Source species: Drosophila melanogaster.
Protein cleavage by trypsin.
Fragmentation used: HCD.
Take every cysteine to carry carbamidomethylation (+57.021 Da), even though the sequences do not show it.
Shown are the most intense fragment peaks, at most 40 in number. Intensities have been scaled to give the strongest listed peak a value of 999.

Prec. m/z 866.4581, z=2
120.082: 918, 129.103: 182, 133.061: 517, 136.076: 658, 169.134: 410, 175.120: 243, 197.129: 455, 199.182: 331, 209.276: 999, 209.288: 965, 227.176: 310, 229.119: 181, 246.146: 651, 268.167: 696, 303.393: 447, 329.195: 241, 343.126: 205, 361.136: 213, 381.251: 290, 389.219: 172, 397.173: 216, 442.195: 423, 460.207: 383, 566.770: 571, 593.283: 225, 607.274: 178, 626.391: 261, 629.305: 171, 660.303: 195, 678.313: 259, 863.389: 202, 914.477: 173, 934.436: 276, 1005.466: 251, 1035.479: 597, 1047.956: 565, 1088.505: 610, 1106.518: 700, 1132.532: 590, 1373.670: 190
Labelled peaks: y1 +N (133.061); y2 +L (246.146); y6 (626.391); b4 (361.136); b5 +V (460.207); b6 +F (607.274); b7 +A (678.313); b10 +GGA (863.389); b11 +A (934.436); b12 +A (1005.466); b13 +T (1106.518); b16 +PVA (1373.670); y2-NH3 (229.119); b4-H2O (343.126); b5-H2O (442.195); b7-H2O (660.303); b13-H2O (1088.505); internal-PV-CO (169.134); internal-PV (197.129); internal-LL-CO (199.182); internal-LL (227.176); internal-PVA (268.167); internal-PVAL (381.251); immonium F (120.082)
Top hit: SGDTVFAGGAAATPVALLN
Confidence: secure, 99%
Runners-up: none found
PTMs: none
Calculated mass: 1730.8839 Da
Error: +10.2 ppm
Intensity explained: 56%
Cleavages seen: 11 of 18
Species: Drosophila melanogaster
Precursor neutral mass: 1730.902 Da